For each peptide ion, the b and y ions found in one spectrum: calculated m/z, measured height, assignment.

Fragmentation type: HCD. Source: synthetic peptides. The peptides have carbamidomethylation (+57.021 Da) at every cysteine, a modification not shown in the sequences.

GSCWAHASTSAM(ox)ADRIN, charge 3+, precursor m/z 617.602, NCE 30
mz[133.0608]=0.310 y(1)
mz[145.0608]=0.090 b(2)
mz[246.1448]=0.040 y(2)
mz[305.0914]=0.100 b(3)
mz[368.1763]=0.260 y(6)(2+)
mz[402.2459]=0.120 y(3)
mz[403.6949]=0.120 y(7)(2+)
mz[447.2109]=0.040 y(8)(2+)
mz[517.2729]=0.360 y(4)
mz[523.2114]=0.040 b(10)(2+)
mz[588.3100]=1.000 y(5)
mz[645.2988]=0.100 y(12)(2+)
mz[680.8173]=0.080 y(13)(2+)
mz[699.2668]=0.090 b(6)
mz[735.3454]=0.550 y(6)
mz[770.3039]=0.150 b(7)
mz[773.8570]=0.130 y(14)(2+)
mz[803.3303]=0.130 b(15)(2+)
mz[806.3825]=0.240 y(7)
mz[853.8723]=0.080 y(15)(2+)
mz[857.3359]=0.100 b(8)
mz[859.8723]=0.040 b(16)(2+)
mz[958.3836]=0.060 b(9)
mz[1116.4528]=0.110 b(11)
mz[1152.5314]=0.060 y(11)

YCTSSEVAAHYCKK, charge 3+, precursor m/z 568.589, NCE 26
mz[147.1128]=0.020 y(1)
mz[324.1013]=0.220 b(2)
mz[425.1489]=0.020 b(3)
mz[439.2211]=0.020 y(7)(2+)
mz[488.7553]=0.020 y(8)(2+)
mz[553.2766]=0.010 y(9)(2+)
mz[596.7926]=0.060 y(10)(2+)
mz[598.3018]=0.030 y(4)
mz[640.3086]=0.190 y(11)(2+)
mz[690.8325]=1.000 y(12)(2+)
mz[735.3607]=0.030 y(5)
mz[770.8478]=0.330 y(13)(2+)
mz[806.3978]=0.030 y(6)
mz[877.4349]=0.050 y(7)
mz[976.5033]=0.020 y(8)

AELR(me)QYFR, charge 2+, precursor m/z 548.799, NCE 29
mz[175.1190]=0.160 y(1)
mz[201.0870]=0.080 b(2)
mz[314.1711]=0.020 b(3)
mz[322.1874]=0.020 y(2)
mz[448.7587]=1.000 y(6)(2+)
mz[484.2878]=0.030 b(4)
mz[485.2507]=0.030 y(3)
mz[612.3464]=0.030 b(5)
mz[613.3093]=0.110 y(4)
mz[775.4097]=0.060 b(6)
mz[922.4781]=0.130 b(7)

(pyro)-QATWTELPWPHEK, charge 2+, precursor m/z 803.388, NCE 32
mz[147.1128]=0.030 y(1)
mz[276.1554]=0.070 y(2)
mz[284.1241]=0.080 b(3)
mz[397.2032]=0.030 y(6)(2+)
mz[413.2143]=0.140 y(3)
mz[470.2034]=0.200 b(4)
mz[510.2671]=1.000 y(4)
mz[571.2511]=0.160 b(5)
mz[696.3464]=0.070 y(5)
mz[700.2937]=0.050 b(6)
mz[793.3992]=0.730 y(6)
mz[813.3777]=0.020 b(7)
mz[906.4832]=0.210 y(7)
mz[1035.5258]=0.160 y(8)
mz[1136.5735]=0.220 y(9)
mz[1322.6528]=0.010 y(10)

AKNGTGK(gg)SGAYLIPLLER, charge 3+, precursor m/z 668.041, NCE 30
mz[175.1190]=0.050 y(1)
mz[200.1394]=0.060 b(2)
mz[314.1949]=0.170 y(5)(2+)
mz[370.7369]=0.010 y(6)(2+)
mz[417.2456]=0.050 y(3)
mz[458.2358]=0.020 b(9)(2+)
mz[472.2514]=0.020 b(5)
mz[493.7543]=0.020 b(10)(2+)
mz[529.2729]=0.010 b(6)
mz[530.3297]=0.050 y(4)
mz[575.2860]=0.070 b(11)(2+)
mz[627.3824]=1.000 y(5)
mz[631.8280]=0.120 b(12)(2+)
mz[688.3701]=0.030 b(13)(2+)
mz[740.4665]=0.180 y(6)
mz[771.4108]=0.020 b(7)
mz[853.5505]=0.110 y(7)
mz[858.4428]=0.020 b(8)
mz[915.4643]=0.010 b(9)
mz[986.5014]=0.040 b(10)
mz[1016.6139]=0.070 y(8)
mz[1144.6725]=0.010 y(10)
mz[1149.5647]=0.040 b(11)
mz[1231.7045]=0.020 y(11)
mz[1262.6488]=0.060 b(12)
mz[1375.7328]=0.020 b(13)

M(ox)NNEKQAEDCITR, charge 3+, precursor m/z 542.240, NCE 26
mz[175.1190]=0.070 y(1)
mz[262.0856]=0.130 b(2)
mz[275.1443]=0.100 y(4)(2+)
mz[276.1666]=0.260 y(2)
mz[317.1367]=0.070 b(5)(2+)
mz[332.6578]=0.090 y(5)(2+)
mz[381.1660]=0.170 b(6)(2+)
mz[389.2507]=0.240 y(3)
mz[397.1791]=0.070 y(6)(2+)
mz[416.6845]=0.170 b(7)(2+)
mz[432.6976]=0.060 y(7)(2+)
mz[481.2058]=0.140 b(8)(2+)
mz[496.7269]=0.040 y(8)(2+)
mz[538.7193]=0.090 b(9)(2+)
mz[549.2814]=0.410 y(4)
mz[633.2661]=0.100 b(5)
mz[664.3083]=1.000 y(5)
mz[682.3171]=0.240 y(11)(2+)
mz[739.3386]=0.110 y(12)(2+)
mz[761.3246]=0.130 b(6)
mz[793.3509]=0.570 y(6)
mz[832.3618]=0.070 b(7)
mz[864.3880]=0.500 y(7)
mz[961.4044]=0.030 b(8)
mz[992.4466]=0.080 y(8)

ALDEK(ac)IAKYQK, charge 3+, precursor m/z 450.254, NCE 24
mz[147.1128]=0.020 y(1)
mz[185.1284]=0.090 b(2)
mz[300.1554]=0.010 b(3)
mz[438.2347]=0.020 y(3)
mz[460.7818]=0.060 y(7)(2+)
mz[525.3031]=0.080 y(8)(2+)
mz[566.3297]=0.030 y(4)
mz[582.8166]=1.000 y(9)(2+)
mz[599.3035]=0.010 b(5)
mz[637.3668]=0.070 y(5)
mz[639.3586]=0.170 y(10)(2+)
mz[750.4509]=0.050 y(6)
mz[920.5564]=0.020 y(7)

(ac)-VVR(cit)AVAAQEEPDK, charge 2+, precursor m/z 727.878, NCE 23
mz[147.1128]=0.090 y(1)
mz[241.1547]=0.390 b(2)
mz[359.1925]=0.750 y(3)
mz[398.2398]=0.180 b(3)
mz[469.2769]=0.770 b(4)
mz[488.2351]=0.140 y(4)
mz[568.3453]=0.390 b(5)
mz[607.8042]=0.160 y(11)(2+)
mz[639.3824]=0.180 b(6)
mz[657.3384]=0.560 y(12)(2+)
mz[816.3734]=0.670 y(7)
mz[887.4105]=1.000 y(8)
mz[986.4789]=0.900 y(9)
mz[1057.5160]=0.860 y(10)

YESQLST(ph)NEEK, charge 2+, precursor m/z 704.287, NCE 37
mz[147.1128]=0.120 y(1)
mz[276.1554]=0.190 y(2)
mz[293.1132]=1.000 b(2)
mz[380.1452]=0.130 b(3)
mz[405.1980]=0.090 y(3)
mz[519.2409]=0.340 y(4)
mz[787.2869]=0.100 y(6)
mz[900.3710]=0.210 y(7)
mz[1115.4617]=0.140 y(9)

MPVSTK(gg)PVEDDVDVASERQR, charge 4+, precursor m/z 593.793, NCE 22
mz[229.1005]=0.050 b(2)
mz[230.1430]=0.010 y(3)(2+)
mz[328.1689]=0.120 b(3)
mz[379.6969]=0.230 b(6)(2+)
mz[415.2010]=0.030 b(4)
mz[423.2330]=0.090 y(7)(2+)
mz[428.2233]=0.050 b(7)(2+)
mz[473.5551]=0.020 y(12)(3+)
mz[477.7575]=0.320 b(8)(2+)
mz[480.7465]=0.080 y(8)(2+)
mz[516.2487]=0.040 b(5)
mz[530.2807]=0.090 y(9)(2+)
mz[538.9288]=0.590 y(14)(3+)
mz[542.2788]=0.190 b(9)(2+)
mz[587.7942]=0.140 y(10)(2+)
mz[599.7922]=0.040 b(10)(2+)
mz[619.6414]=0.110 y(15)(3+)
mz[645.3077]=0.530 y(11)(2+)
mz[653.3240]=0.090 y(16)(3+)
mz[657.3057]=0.040 b(11)(2+)
mz[682.3347]=0.280 y(17)(3+)
mz[709.8290]=0.920 y(12)(2+)
mz[715.3575]=0.400 y(18)(3+)
mz[747.7084]=0.940 y(19)(3+)
mz[758.3865]=0.200 b(6)
mz[759.3632]=0.200 y(13)(2+)
mz[764.3534]=0.070 b(13)(2+)
mz[807.8895]=1.000 y(14)(2+)

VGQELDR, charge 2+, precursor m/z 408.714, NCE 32
mz[157.0972]=0.130 b(2)
mz[175.1190]=0.310 y(1)
mz[285.1557]=0.040 b(3)
mz[290.1459]=0.130 y(2)
mz[403.2299]=0.240 y(3)
mz[414.1983]=0.020 b(4)
mz[532.2725]=0.350 y(4)
mz[660.3311]=0.170 y(5)
mz[717.3526]=1.000 y(6)

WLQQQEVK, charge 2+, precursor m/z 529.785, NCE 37
mz[147.1128]=0.837 y(1)
mz[246.1812]=0.891 y(2)
mz[300.1707]=0.402 b(2)
mz[375.2238]=0.315 y(3)
mz[380.2034]=0.022 y(6)(2+)
mz[428.2292]=0.141 b(3)
mz[503.2824]=0.522 y(4)
mz[556.2878]=0.076 b(4)
mz[631.3409]=0.500 y(5)
mz[684.3464]=0.033 b(5)
mz[759.3995]=0.902 y(6)
mz[872.4836]=1.000 y(7)